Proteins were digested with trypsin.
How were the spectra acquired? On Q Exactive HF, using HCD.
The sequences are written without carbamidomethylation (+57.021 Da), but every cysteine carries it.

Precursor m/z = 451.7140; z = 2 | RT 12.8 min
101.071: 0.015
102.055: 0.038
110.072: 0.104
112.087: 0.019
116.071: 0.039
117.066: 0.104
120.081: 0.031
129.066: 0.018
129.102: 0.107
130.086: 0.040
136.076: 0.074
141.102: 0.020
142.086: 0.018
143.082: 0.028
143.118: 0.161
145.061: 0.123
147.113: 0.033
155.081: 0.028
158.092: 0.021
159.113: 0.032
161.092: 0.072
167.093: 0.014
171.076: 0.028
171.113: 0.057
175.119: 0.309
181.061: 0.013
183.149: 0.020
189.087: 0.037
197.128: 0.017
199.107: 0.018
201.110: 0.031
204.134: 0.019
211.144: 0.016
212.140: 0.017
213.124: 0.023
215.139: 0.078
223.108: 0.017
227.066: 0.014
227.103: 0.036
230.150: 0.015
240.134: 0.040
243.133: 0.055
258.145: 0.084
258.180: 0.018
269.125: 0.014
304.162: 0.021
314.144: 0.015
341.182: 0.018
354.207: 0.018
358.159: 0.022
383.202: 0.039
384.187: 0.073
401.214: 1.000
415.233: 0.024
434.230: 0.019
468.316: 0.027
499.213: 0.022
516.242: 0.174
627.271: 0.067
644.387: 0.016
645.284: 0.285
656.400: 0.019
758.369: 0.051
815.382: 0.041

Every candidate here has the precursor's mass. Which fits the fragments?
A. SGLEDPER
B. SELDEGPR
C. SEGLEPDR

Answer: A

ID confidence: 99%
Explained peaks: imm E (102.055) | imm R-NH3 (112.087) | a2 (117.066) | internal GL-CO (143.118) | b2 (145.061) | y1-NH3 (158.092) | internal GL (171.113) | y1 (175.119) | internal PE-CO (199.107) | internal LE-CO (215.139) | internal PE (227.103) | a3 (230.150) | b3-H2O (240.134) | internal LE (243.133) | b3 (258.145) | y2 (304.162) | y5-H2O^2 (314.144) | internal LED (358.159) | y3-H2O (383.202) | y3-NH3 (384.187) | y3 (401.214) | y4-NH3 (499.213) | y4 (516.242) | y5-H2O (627.271) | y5 (645.284) | y6 (758.369) | y7 (815.382)